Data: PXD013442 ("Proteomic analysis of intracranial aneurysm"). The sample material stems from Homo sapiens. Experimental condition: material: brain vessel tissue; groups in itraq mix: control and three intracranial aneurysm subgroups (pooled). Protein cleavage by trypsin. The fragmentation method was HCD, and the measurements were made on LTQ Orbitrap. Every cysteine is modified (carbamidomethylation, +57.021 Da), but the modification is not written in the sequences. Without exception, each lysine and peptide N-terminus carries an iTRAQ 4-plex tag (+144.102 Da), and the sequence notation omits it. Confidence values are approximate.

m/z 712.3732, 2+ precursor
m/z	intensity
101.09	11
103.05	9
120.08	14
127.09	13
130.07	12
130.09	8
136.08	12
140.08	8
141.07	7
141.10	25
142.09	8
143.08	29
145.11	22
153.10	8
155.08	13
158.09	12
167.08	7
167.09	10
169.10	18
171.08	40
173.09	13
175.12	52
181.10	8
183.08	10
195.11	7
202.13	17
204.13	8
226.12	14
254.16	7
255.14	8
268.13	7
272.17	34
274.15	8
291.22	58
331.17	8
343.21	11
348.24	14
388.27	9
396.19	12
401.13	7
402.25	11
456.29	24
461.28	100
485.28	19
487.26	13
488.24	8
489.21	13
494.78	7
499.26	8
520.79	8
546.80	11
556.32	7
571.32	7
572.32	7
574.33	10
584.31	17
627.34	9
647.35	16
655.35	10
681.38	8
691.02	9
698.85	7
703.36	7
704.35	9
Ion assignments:
- 145.11: intact tag
- 158.09: y1-NH3
- 175.12: y1
- 202.13: b1
- 331.17: b2
- 402.25: a3
- 487.26: b4
- 556.32: a5
- 584.31: b5
- 703.36: parent-H2O^2
ID: GEVGPPGPAGSAGAR
Est. probability: 90%
Mods: only the fixed ones
Calculated monoisotopic mass: 1422.7337 Da
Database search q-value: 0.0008